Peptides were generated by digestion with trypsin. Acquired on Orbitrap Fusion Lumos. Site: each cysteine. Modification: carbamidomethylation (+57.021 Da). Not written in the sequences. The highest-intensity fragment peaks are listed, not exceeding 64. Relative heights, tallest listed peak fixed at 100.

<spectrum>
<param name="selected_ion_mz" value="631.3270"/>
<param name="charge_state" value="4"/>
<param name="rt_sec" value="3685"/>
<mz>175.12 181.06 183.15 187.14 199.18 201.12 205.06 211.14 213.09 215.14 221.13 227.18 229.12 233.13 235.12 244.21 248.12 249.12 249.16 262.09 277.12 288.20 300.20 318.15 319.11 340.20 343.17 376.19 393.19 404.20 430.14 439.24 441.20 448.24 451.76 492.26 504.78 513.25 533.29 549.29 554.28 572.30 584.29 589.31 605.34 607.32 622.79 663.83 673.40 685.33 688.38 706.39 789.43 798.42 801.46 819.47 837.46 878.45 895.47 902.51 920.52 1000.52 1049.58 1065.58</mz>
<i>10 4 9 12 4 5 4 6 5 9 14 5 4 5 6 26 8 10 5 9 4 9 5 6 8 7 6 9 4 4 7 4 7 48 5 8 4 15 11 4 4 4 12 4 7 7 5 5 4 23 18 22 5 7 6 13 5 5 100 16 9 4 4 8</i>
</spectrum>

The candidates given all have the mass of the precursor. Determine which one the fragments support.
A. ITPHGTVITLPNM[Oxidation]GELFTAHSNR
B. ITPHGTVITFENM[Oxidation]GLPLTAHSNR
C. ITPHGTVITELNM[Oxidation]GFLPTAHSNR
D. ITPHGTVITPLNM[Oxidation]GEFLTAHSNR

B, sequence ITPHGTVITFENM[Oxidation]GLPLTAHSNR. Counting the matched b and y ions gives 12 for A, 19 for B, 15 for C and 13 for D.

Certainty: secure
Fragment matches: 175.12 is y1; 183.15 is internal LP-CO; 187.14 is a2; 201.12 is internal TV; 205.06 is internal M[Oxidation]G; 211.14 is internal LP; 215.14 is b2; 221.13 is internal TF-CO; 229.12 is y6^3; 235.12 is internal PH; 248.12 is y4-H2O^2; 249.12 is internal TF; 262.09 is internal NM[Oxidation]; 277.12 is internal FE; 318.15 is internal M[Oxidation]GL; 319.11 is internal NM[Oxidation]G; 343.17 is y6^2; 376.19 is y3; 393.19 is internal TPHG; 439.24 is y8-H2O^2; 448.24 is y8^2; 451.76 is b9-H2O^2; 492.26 is internal PHGTV; 504.78 is y9^2; 513.25 is y4; 533.29 is y10^2; 584.29 is y5; 589.31 is b6-H2O; 605.34 is internal PHGTVI; 607.32 is b6; 663.83 is y12^2; 685.33 is y6; 688.38 is b7-H2O; 706.39 is b7; 798.42 is y7; 801.46 is b8-H2O; 819.47 is b8; 878.45 is y8-NH3; 895.47 is y8; 902.51 is b9-H2O; 920.52 is b9; 1049.58 is b10-H2O; 1065.58 is y10